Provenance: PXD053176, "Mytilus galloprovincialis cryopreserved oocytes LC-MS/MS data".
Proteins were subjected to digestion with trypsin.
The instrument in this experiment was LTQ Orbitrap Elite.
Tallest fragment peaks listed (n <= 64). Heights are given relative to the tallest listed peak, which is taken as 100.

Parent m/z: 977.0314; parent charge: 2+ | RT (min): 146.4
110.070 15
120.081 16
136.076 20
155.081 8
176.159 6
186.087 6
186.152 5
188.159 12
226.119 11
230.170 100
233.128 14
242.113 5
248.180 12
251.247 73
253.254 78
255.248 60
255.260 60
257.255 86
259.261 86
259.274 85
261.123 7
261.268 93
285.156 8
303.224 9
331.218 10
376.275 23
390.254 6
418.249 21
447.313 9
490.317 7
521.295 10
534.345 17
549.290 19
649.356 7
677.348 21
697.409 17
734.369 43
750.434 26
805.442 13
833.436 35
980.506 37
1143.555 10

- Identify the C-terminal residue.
  Residue: lysine (K).

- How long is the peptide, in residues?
  Residues: 13.

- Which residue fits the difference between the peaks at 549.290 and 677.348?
  The spacing of 128.058 matches glutamine (Q), whose residue mass is 128.059.

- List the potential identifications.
    [+229.1629]-TSMQGVFYIYSAK[+229.1629], 0.99

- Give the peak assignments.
  120.081 → immonium F
136.076 → immonium Y
230.170 → whole tag
285.156 → int(QGV)
303.224 → a1
331.218 → b1
376.275 → y1
390.254 → a2
418.249 → b2
447.313 → y2
521.295 → a3
534.345 → y3
549.290 → b3
649.356 → a4
677.348 → b4
697.409 → y4
734.369 → b5
805.442 → a6
833.436 → b6
980.506 → b7